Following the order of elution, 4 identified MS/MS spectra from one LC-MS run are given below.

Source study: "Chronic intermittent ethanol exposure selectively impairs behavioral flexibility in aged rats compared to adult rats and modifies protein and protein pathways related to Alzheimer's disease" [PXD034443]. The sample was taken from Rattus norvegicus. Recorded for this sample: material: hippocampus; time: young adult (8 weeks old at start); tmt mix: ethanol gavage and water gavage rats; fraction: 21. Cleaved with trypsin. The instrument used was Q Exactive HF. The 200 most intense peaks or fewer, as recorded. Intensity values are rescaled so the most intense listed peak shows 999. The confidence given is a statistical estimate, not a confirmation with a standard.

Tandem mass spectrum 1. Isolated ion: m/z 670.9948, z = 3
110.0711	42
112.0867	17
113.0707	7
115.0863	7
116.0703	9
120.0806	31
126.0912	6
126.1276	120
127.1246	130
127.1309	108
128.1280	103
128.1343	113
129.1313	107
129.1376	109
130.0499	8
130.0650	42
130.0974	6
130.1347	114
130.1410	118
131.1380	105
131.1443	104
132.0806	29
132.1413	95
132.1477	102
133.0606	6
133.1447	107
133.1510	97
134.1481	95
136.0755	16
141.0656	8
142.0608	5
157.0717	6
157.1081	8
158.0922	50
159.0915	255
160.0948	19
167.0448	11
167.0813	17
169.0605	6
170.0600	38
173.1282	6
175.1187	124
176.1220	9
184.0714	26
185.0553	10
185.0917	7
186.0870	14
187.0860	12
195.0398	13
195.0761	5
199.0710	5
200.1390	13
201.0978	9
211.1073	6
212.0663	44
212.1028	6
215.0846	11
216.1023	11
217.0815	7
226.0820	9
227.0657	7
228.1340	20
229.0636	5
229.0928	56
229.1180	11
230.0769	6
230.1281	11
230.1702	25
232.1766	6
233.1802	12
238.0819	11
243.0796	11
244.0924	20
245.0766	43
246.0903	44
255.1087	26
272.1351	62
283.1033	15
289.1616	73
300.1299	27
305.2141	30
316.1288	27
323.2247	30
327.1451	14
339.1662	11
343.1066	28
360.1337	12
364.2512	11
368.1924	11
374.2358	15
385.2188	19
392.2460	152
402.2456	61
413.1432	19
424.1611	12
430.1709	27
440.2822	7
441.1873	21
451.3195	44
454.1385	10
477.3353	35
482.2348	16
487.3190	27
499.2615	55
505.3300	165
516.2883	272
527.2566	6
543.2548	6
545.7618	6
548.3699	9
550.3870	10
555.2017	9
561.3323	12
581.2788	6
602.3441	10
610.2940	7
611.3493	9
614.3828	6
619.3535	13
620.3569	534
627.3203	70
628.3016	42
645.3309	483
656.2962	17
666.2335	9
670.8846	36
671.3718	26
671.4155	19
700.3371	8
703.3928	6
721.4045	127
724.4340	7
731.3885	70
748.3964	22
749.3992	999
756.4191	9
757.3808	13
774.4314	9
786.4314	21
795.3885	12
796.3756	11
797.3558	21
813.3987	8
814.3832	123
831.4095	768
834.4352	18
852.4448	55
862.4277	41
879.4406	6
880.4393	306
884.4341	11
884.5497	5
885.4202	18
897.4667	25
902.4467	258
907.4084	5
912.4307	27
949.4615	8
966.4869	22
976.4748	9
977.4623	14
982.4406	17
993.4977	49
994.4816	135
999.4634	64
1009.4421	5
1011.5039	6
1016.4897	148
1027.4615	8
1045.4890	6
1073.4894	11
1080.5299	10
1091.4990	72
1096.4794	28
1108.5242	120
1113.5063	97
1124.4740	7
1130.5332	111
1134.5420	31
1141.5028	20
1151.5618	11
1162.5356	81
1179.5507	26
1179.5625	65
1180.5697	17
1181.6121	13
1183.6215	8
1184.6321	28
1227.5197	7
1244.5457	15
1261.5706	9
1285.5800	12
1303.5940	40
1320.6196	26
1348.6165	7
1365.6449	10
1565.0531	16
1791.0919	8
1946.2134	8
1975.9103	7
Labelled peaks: immonium R-17 = 112.0867; tag reporter = 126.1276; tag reporter = 127.1246; tag reporter = 127.1309; tag reporter = 128.1280; tag reporter = 128.1343; tag reporter = 129.1313; tag reporter = 129.1376; tag reporter = 130.1347; tag reporter = 130.1410; tag reporter = 131.1380; tag reporter = 131.1443; tag reporter = 132.1413; tag reporter = 132.1477; tag reporter = 133.1447; tag reporter = 133.1510; tag reporter = 134.1481; y1-18 = 157.1081; y1-17 = 158.0922; immonium W = 159.0915; immonium W 13C = 160.0948; y1 = 175.1187; y1 13C = 176.1220; int. NA = 186.0870; int. NL-28 = 200.1390; int. NN-28 = 201.0978; int. DE-28 = 217.0815; int. EN-18 = 226.0820; int. DE-18 = 227.0657; int. NL = 228.1340; int. NN = 229.0928; int. ID = 229.1180; int. EN = 244.0924; int. DE = 245.0766; int. MN = 246.0903; y2-17 = 272.1351; y2 = 289.1616; int. NNA = 300.1299; intact tag = 305.2141; int. WE = 316.1288; int. MNN = 360.1337; a1 = 364.2512; y3-17 = 385.2188; b1 = 392.2460; y3 = 402.2456; int. WEN = 430.1709; a2 = 477.3353; b2-18 = 487.3190; y4-17 = 499.2615; b2 = 505.3300; y4 = 516.2883; int. WENL = 543.2548; b3-18 = 602.3441; b3 = 620.3569; y5-18 = 627.3203; y5-17 = 628.3016; y5 = 645.3309; a4 = 721.4045; b4-18 = 731.3885; b4 = 749.3992; y6-18 = 813.3987; y6-17 = 814.3832; y6 = 831.4095; a5 = 852.4448; b5-18 = 862.4277; b5 = 880.4393; y7-18 = 884.4341; y7-17 = 885.4202; y7 = 902.4467; a6 = 966.4869; b6-18 = 976.4748; b6-17 = 977.4623; b6 = 994.4816; y8-17 = 999.4634; y8 = 1016.4897; a7 = 1080.5299; b7-17 = 1091.4990; b7 = 1108.5242; y9-17 = 1113.5063; y9 = 1130.5332; a8 = 1151.5618; b8-17 = 1162.5356; b8 = 1179.5625; b8 13C = 1180.5697; y10-17 = 1244.5457; y10 = 1261.5706; b9-17 = 1348.6165; b9 = 1365.6449
Likeliest peptide: [TMTpro]-SIDEMNNAWENLNR at M+1, 99%
Order not fixed by the main ion series: none

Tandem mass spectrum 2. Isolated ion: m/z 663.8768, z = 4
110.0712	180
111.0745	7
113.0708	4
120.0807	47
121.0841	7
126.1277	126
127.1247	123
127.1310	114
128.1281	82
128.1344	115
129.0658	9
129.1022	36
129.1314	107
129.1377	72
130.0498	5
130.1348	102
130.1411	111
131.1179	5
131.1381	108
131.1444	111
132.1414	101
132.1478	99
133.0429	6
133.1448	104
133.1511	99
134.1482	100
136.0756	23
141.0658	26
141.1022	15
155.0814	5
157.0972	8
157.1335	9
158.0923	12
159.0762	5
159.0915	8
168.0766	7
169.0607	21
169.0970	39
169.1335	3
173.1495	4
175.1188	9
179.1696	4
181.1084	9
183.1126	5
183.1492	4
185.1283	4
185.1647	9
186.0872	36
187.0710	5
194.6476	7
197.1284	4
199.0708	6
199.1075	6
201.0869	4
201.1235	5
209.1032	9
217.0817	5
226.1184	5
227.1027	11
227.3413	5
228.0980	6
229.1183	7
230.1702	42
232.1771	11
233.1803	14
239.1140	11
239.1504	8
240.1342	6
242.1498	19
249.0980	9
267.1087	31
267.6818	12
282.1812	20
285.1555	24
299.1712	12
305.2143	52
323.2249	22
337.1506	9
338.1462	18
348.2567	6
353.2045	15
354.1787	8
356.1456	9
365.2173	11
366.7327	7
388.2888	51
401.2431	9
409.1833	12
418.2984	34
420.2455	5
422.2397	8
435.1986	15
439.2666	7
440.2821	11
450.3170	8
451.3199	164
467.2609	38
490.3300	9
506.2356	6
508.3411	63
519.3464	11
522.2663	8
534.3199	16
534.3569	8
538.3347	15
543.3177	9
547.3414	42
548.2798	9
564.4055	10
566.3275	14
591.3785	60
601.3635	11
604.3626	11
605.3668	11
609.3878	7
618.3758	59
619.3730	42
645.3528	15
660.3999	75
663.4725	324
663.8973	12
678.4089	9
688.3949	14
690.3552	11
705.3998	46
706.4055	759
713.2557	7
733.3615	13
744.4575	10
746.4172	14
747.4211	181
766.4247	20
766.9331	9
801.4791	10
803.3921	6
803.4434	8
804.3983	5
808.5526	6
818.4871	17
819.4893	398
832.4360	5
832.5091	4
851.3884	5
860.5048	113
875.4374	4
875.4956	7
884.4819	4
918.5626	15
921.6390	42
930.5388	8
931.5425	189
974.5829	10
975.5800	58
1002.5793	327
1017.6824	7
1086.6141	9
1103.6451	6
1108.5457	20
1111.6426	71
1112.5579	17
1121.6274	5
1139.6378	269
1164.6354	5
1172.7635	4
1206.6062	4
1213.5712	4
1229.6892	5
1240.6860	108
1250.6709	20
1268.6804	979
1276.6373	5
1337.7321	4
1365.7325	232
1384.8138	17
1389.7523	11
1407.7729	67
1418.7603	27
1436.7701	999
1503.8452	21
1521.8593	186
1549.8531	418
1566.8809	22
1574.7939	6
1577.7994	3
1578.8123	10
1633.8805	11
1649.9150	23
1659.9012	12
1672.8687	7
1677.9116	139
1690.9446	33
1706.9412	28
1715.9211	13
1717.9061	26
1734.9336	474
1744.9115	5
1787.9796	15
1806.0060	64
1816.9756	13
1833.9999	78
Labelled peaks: immonium H = 110.0712; immonium H 13C = 111.0745; int. T[Dehydrated]G-28 = 113.0708; tag reporter = 126.1277; tag reporter = 127.1247; tag reporter = 127.1310; tag reporter = 128.1281; tag reporter = 128.1344; int. GV-28 = 129.1022; tag reporter = 129.1314; tag reporter = 129.1377; tag reporter = 130.1348; tag reporter = 130.1411; tag reporter = 131.1381; tag reporter = 131.1444; tag reporter = 132.1414; tag reporter = 132.1478; tag reporter = 133.1448; tag reporter = 133.1511; tag reporter = 134.1482; int. T[Dehydrated]G = 141.0658; int. PA-28 = 141.1022; int. GV = 157.0972; int. LA-28 = 157.1335; int. QG-28 = 158.0923; int. PA = 169.0970; int. AH-28 = 181.1084; int. LA = 185.1283; int. QG = 186.0872; int. DT[Dehydrated] = 199.0708; int. EP-28 = 199.1075; int. EA = 201.0869; int. LD-28 = 201.1235; int. AH = 209.1032; int. EP = 227.1027; int. LD = 229.1183; int. HE-28 = 239.1140; int. IQ = 242.1498; int. HE-18 = 249.0980; int. HE = 267.1087; int. PAI = 282.1812; int. QGV = 285.1555; int. IQG = 299.1712; intact tag = 305.2143; int. AHE = 338.1462; y5-18^2 = 401.2431; int. AAHE = 409.1833; b1 = 418.2984; int. AHEP = 435.1986; y1 = 451.3199; int. PAIQG = 467.2609; y2-18 = 490.3300; y2 = 508.3411; a2 = 519.3464; y8-18^2 = 543.3177; b2 = 547.3414; int. PAIQGV = 566.3275; y3 = 591.3785; b3 = 618.3758; y4-18 = 688.3949; y4 = 706.4055; b4 = 747.4211; b12-18^2 = 766.4247; b12-18^2 13C = 766.9331; y5-18 = 801.4791; y5 = 819.4893; a5 = 832.5091; b5 = 860.5048; y6 = 918.5626; b6 = 931.5425; a7 = 974.5829; y7 = 975.5800; b7 = 1002.5793; y8-17 = 1086.6141; y8 = 1103.6451; a8 = 1111.6426; b8-18 = 1121.6274; b8 = 1139.6378; a9 = 1240.6860; b9-18 = 1250.6709; b9 = 1268.6804; a10 = 1337.7321; b10 = 1365.7325; y11 = 1384.8138; b11-18 = 1418.7603; b11 = 1436.7701; a12 = 1521.8593; b12 = 1549.8531; y13-17 = 1633.8805; a13 = 1649.9150; b13-18 = 1659.9012; b13 = 1677.9116; a14 = 1706.9412; b14-17 = 1717.9061; b14 = 1734.9336; a15 = 1806.0060; b15-17 = 1816.9756; b15 = 1833.9999
Likeliest peptide: [TMTpro]-LEAELAAHEPAIQGVLDT[Dehydrated]GK[TMTpro], 85% or [TMTpro]-LEAELAAHEPAIQGVLD[Dehydrated]TGK[TMTpro], 5%
Positional isomers that this scan does not fully resolve.
Precursor error: +0.1 ppm
Order not fixed by the main ion series: none

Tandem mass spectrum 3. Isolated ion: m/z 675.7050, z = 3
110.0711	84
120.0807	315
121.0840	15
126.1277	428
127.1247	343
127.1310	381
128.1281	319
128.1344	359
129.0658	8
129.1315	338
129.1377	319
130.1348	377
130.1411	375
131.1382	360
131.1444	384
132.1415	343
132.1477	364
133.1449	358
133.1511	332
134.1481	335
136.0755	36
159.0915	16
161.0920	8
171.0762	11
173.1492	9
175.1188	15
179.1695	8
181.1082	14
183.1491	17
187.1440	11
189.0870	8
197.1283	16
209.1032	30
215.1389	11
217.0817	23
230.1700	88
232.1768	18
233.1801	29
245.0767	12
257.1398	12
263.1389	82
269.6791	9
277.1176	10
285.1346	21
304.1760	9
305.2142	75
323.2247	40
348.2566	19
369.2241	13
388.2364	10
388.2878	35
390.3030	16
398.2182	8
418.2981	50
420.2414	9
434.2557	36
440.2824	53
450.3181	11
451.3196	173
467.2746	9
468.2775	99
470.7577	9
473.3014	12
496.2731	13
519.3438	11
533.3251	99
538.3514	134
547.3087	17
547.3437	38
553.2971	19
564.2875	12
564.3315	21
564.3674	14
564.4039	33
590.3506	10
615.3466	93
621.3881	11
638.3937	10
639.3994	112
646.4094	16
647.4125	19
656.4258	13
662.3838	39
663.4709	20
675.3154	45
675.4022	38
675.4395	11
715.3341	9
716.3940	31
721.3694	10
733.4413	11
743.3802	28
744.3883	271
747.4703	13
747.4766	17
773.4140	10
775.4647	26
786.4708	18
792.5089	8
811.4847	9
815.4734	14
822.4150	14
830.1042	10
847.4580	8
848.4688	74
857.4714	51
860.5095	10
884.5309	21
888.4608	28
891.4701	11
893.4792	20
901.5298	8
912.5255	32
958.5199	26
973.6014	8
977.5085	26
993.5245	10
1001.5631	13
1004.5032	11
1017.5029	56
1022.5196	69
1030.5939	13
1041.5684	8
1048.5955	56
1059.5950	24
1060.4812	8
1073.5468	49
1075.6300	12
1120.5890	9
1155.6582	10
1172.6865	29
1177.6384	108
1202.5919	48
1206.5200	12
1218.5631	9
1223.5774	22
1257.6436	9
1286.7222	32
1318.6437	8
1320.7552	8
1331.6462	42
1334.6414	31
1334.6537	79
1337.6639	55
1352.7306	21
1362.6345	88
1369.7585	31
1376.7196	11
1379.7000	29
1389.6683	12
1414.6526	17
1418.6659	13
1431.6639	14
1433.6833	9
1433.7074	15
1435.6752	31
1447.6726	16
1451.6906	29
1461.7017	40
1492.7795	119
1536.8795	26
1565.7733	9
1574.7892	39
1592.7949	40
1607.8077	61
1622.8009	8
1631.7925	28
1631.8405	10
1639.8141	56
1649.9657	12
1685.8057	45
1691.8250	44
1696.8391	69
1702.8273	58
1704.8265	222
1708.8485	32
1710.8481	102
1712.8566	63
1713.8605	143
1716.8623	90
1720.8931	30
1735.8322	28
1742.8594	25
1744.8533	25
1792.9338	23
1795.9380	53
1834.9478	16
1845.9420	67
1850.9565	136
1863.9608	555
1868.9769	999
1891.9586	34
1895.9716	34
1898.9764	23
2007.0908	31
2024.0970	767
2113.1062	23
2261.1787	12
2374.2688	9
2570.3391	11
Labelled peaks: immonium F = 120.0807; immonium F 13C = 121.0840; tag reporter = 126.1277; tag reporter = 127.1247; tag reporter = 127.1310; tag reporter = 128.1281; tag reporter = 128.1344; tag reporter = 129.1315; tag reporter = 129.1377; tag reporter = 130.1348; tag reporter = 130.1411; tag reporter = 131.1382; tag reporter = 131.1444; tag reporter = 132.1415; tag reporter = 132.1477; tag reporter = 133.1449; tag reporter = 133.1511; tag reporter = 134.1481; intact tag = 305.2142; a1 = 390.3030; b1 = 418.2981; y1 = 451.3196; b2 = 533.3251; y2 = 564.4039; b3 = 646.4094; y3 = 663.4709; b4 = 733.4413; b5 = 848.4688; y5 = 901.5298; b6 = 977.5085; y6-18 = 1030.5939; y6 = 1048.5955; y7 = 1177.6384; a9 = 1334.6414; b9 = 1362.6345; y9 = 1379.7000; a10 = 1433.7074; b10 = 1461.7017; y10 = 1492.7795; b11 = 1574.7892; y11 = 1607.8077
Likeliest peptide: [TMTpro]-LDISDEFSEVIK[TMTpro] plus a sodium ion in place of a proton (+21.982 Da), site not determined, 90%

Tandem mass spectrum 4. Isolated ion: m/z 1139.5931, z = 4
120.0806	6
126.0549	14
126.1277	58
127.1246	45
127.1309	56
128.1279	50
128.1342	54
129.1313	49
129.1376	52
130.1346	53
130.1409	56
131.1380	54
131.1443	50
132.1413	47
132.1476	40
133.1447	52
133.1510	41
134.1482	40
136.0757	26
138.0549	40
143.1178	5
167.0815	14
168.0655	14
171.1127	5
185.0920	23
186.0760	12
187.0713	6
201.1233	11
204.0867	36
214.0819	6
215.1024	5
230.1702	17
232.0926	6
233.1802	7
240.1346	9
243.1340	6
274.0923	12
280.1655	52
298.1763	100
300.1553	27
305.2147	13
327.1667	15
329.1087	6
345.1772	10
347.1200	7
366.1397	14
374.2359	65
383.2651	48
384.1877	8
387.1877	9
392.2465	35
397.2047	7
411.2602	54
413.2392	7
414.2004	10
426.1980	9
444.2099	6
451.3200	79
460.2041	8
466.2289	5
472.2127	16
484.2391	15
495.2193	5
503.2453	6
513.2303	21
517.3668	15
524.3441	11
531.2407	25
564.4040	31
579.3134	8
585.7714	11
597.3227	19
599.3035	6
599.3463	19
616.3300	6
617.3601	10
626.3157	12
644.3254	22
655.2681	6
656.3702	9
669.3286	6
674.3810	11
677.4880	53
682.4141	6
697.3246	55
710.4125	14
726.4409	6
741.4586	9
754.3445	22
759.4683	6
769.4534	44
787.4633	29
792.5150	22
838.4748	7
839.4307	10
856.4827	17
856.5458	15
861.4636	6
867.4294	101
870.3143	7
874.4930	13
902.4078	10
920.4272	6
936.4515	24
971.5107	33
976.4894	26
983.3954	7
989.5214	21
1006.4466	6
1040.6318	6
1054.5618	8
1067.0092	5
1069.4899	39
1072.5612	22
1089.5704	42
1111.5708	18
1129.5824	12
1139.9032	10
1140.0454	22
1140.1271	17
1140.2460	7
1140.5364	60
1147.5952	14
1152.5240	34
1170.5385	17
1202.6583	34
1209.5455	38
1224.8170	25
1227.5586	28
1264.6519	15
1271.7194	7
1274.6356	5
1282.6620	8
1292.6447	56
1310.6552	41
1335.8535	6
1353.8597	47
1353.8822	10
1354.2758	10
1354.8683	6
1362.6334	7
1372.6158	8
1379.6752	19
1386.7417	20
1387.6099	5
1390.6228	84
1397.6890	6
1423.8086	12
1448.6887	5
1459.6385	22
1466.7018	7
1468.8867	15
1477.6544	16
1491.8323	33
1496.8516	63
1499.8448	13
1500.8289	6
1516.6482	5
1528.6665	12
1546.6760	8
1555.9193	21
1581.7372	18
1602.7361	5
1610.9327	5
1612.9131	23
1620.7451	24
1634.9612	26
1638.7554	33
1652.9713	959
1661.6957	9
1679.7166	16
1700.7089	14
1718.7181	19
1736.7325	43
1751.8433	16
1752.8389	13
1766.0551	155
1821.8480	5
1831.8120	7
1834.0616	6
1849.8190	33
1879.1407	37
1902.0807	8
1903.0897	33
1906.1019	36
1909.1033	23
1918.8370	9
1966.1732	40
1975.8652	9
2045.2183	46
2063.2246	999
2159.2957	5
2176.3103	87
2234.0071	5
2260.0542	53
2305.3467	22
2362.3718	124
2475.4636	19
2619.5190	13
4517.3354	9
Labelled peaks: tag reporter = 126.1277; tag reporter = 127.1246; tag reporter = 127.1309; tag reporter = 128.1279; tag reporter = 128.1342; tag reporter = 129.1313; tag reporter = 129.1376; tag reporter = 130.1346; tag reporter = 130.1409; tag reporter = 131.1380; tag reporter = 131.1443; tag reporter = 132.1413; tag reporter = 132.1476; tag reporter = 133.1447; tag reporter = 133.1510; tag reporter = 134.1482; immonium Y = 136.0757; int. GL-28 = 143.1178; int. PS-18 = 167.0815; int. GL = 171.1127; int. PS = 185.0920; int. GE = 187.0713; int. LS = 201.1233; int. SGS-18 = 214.0819; int. SGS = 232.0926; int. EI = 243.1340; int. IPS-18 = 280.1655; int. IPS = 298.1763; int. LGE = 300.1553; intact tag = 305.2147; int. ISGS = 345.1772; int. SSDG = 347.1200; int. SLGE = 387.1877; int. IPSL = 411.2602; int. LGEI = 413.2392; y1 = 451.3200; b1 = 472.2127; y2 = 564.4040; b3-98 = 599.3463; b4-98 = 656.3702; a3 = 669.3286; y3 = 677.4880; b3 = 697.3246; y7-17^2 = 726.4409; b4 = 754.3445; b5-98 = 769.4534; y4 = 792.5150; a5 = 839.4307; b6-98 = 856.4827; int. PSDEK[TMTpro] = 861.4636; b5 = 867.4294; b6-18 = 936.4515; b7-98 = 971.5107; int. PSDEK[TMTpro]D = 976.4894; b7 = 1069.4899; b8-98 = 1072.5612; b9-98 = 1129.5824; b8-18 = 1152.5240; b8 = 1170.5385; b9-18 = 1209.5455; y5 = 1224.8170; b9 = 1227.5586; b10-98 = 1292.6447; y6-18 = 1335.8535; y6 = 1353.8597; y6 13C = 1354.8683; a10 = 1362.6334; b10-18 = 1372.6158; b11-98 = 1379.6752; b10 = 1390.6228; b11-18 = 1459.6385; b12-98 = 1466.7018; y7 = 1468.8867; b11 = 1477.6544; b12-18 = 1546.6760; y8 = 1555.9193; b13-98 = 1581.7372; y9-18 = 1634.9612; b14-98 = 1638.7554; y9 = 1652.9713; b13-18 = 1661.6957; b13 = 1679.7166; b14-18 = 1718.7181; b14 = 1736.7325; b15-98 = 1751.8433; b15-98 13C = 1752.8389; y10 = 1766.0551; b15-18 = 1831.8120; b15 = 1849.8190; y11 = 1879.1407; b16-18 = 1918.8370; y12 = 1966.1732; b17-18 = 1975.8652; y13-18 = 2045.2183; y13 = 2063.2246; y14-17 = 2159.2957; y14 = 2176.3103; y15 = 2305.3467; y16 = 2362.3718; y17 = 2475.4636; y19 = 2619.5190
Likeliest peptide: [TMTpro]-S[Phospho]PQGLSDTGYSSDGISGSLGEIPSLIPSDEK[TMTpro]DLLK[TMTpro], 99%
Precursor error: -0.4 ppm
Order not fixed by the main ion series: P2-Q3, S6-D7, S12-D13, G17-S18